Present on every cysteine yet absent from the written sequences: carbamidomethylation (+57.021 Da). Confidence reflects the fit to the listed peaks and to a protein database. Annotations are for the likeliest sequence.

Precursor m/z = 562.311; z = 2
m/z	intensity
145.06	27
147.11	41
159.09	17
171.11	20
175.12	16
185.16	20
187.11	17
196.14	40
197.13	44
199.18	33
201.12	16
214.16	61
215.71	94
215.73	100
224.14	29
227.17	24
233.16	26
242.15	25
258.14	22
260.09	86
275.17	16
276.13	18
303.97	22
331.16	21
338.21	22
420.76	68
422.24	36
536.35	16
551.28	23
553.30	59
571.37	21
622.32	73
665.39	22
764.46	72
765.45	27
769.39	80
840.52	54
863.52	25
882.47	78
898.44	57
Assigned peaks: 147.11: y1+; 214.16: a2+; 224.14: b2-H2O+; 242.15: b2+; 258.14: y2-NH3+; 275.17: y2+; 338.21: b3-NH3+; 422.24: y3+; 551.28: y4+; 553.30: p-H2O++; 622.32: y5+; 769.39: y6+; 882.47: y7+
Best candidate: QLLFAEFQK
Estimated confidence: 99%
Mods: none; Intensity explained: 36%; Bonds covered: 7 of 8; From protein: Histone deacetylase (HDAC5, A0AAA9SG42); Position in protein: 141-149; Taxon: Bos taurus; Measured neutral mass: 1122.607 Da; Stretches of unproven order: Q1-L2

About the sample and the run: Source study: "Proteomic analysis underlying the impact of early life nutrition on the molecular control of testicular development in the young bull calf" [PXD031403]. The sample comes from Bos taurus. Sample details: material: testes parenchyma. The digest was prepared with trypsin. The fragmentation method was HCD, and the measurements were made on Q Exactive.